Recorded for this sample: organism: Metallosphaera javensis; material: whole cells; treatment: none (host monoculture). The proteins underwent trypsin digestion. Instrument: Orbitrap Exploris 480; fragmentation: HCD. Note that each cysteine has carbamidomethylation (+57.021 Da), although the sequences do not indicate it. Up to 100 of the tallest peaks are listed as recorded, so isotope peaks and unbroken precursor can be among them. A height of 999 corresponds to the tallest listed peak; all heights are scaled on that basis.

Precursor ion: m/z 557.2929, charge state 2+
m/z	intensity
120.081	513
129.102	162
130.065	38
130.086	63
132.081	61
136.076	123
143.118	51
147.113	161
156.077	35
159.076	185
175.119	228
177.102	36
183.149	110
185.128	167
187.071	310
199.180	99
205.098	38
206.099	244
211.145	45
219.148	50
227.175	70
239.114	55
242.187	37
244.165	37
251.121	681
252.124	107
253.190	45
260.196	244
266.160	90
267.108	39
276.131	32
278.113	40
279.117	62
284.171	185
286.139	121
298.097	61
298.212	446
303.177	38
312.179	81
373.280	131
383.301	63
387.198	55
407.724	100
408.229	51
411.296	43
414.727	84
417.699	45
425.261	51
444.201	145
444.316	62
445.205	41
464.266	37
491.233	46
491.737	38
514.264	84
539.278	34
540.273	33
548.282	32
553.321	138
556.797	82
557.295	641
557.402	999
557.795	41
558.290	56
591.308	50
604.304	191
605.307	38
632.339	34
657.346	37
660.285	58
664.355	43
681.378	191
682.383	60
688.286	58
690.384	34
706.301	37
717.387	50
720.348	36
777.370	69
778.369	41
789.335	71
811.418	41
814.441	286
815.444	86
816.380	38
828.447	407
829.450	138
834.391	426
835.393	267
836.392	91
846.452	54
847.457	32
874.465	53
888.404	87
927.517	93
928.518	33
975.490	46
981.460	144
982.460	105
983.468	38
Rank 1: DAVFQQLHR
Est. probability: 99%
Calculated monoisotopic mass: 1112.5727 Da
Precursor mass error: -1.3 ppm
Backbone bonds with an ion: 7 of 8
Precursor neutral mass: 1112.571 Da
Order not shown by the fragments: D1-A2
Fragment ions: precursor++ = 557.295, F immonium = 120.081, y6 = 828.447, b2 = 187.071, y1 = 175.119, y5 = 681.378, a2 = 159.076, y4 = 553.321, y6 M+1 = 829.450, b3 = 286.139, y7 = 927.517, y6++ = 414.727, y2 = 312.179, y5 M+1 = 682.383, y3 = 425.261, y5-NH3 = 664.355, y6-NH3 = 811.418, precursor++ M+1 = 557.795, y7++ = 464.266, y7 M+1 = 928.518